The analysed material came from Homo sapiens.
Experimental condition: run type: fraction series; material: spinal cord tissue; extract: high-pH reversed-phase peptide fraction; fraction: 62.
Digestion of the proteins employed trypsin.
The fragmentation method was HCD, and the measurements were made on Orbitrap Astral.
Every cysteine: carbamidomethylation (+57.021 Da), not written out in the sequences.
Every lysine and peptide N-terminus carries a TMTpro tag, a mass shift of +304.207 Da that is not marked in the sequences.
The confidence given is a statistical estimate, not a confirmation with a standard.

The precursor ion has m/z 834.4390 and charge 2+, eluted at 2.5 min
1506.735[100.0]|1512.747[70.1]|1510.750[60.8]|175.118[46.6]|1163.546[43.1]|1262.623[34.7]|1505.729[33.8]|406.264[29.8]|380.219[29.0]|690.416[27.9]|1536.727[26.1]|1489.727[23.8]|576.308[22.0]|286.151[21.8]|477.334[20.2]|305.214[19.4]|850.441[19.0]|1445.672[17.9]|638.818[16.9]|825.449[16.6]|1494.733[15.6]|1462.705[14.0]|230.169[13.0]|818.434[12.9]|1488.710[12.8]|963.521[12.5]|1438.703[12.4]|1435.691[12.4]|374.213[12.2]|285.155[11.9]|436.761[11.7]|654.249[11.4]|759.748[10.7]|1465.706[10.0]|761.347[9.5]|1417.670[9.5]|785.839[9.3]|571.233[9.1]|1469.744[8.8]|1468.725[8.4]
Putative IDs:
1. TVGQCLETTAQR - 99%
Modified residues: only the fixed ones
Elemental formula: C62[13C]7H119N19[15N]2O24S
Calculated mass: 1666.8633 Da
Explained intensity: 37%
Backbone bonds with an ion: 8 of 11
Assignments:
1506.735[100.0] "?"|1512.747[70.1] "?"|1510.750[60.8] "?"|175.118[46.6] "y1"|1163.546[43.1] "y10"|1262.623[34.7] "y11"|1505.729[33.8] "?"|406.264[29.8] "b1"|380.219[29.0] "?"|690.416[27.9] "b4"|1536.727[26.1] "?"|1489.727[23.8] "?"|576.308[22.0] "y5"|286.151[21.8] "y2-NH3"|477.334[20.2] "a2"|305.214[19.4] "cleaved tag"|850.441[19.0] "b5"|1445.672[17.9] "?"|638.818[16.9] "?"|825.449[16.6] "?"|1494.733[15.6] "?"|1462.705[14.0] "?"|230.169[13.0] "?"|818.434[12.9] "y7"|1488.710[12.8] "?"|963.521[12.5] "b6"|1438.703[12.4] "?"|1435.691[12.4] "?"|374.213[12.2] "y3"|285.155[11.9] "internal VGQ"|436.761[11.7] "?"|654.249[11.4] "?"|759.748[10.7] "?"|1465.706[10.0] "?"|761.347[9.5] "?"|1417.670[9.5] "?"|785.839[9.3] "?"|571.233[9.1] "?"|1469.744[8.8] "?"|1468.725[8.4] "?"